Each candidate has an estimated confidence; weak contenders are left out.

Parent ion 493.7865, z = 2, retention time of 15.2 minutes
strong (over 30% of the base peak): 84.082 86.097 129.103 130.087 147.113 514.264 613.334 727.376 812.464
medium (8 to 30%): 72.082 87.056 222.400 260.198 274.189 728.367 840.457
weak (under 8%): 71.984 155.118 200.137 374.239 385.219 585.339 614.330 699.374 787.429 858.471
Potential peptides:
- RVEEVNIK (very strong, 98%)
Theoretical neutral mass: 985.5556 Da | Mass error: +2.8 ppm | Share of listed intensity explained: 89% | Backbone bonds with an ion: 5 of 7 | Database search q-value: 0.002 | Organism: Bacillus subtilis | Stretches of unproven order: R1-E3
Marked peaks:
m/z 72.082: Imm-V
m/z 84.082: Imm-K-NH3
m/z 86.097: Imm-L/I
m/z 87.056: Imm-N
m/z 129.103: y1-H2O
m/z 130.087: y1-NH3
m/z 147.113: y1
m/z 260.198: y2
m/z 374.239: y3
m/z 385.219: b3
m/z 514.264: b4
m/z 585.339: a5
m/z 613.334: b5
m/z 727.376: b6
m/z 812.464: a7
m/z 840.457: b7

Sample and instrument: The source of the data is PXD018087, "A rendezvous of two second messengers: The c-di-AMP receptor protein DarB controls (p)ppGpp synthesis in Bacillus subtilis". The sample was taken from Bacillus subtilis subsp. subtilis str. 168. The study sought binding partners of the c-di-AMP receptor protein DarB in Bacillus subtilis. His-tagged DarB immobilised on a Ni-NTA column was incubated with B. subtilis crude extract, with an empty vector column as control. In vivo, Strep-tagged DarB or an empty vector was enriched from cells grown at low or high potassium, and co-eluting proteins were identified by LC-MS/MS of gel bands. Recorded for this sample: strain: 168; material: affinity pull-down eluate; extract: SDS-PAGE gel band, in-gel trypsin digest. Digestion protease: trypsin. Ions fragmented via HCD.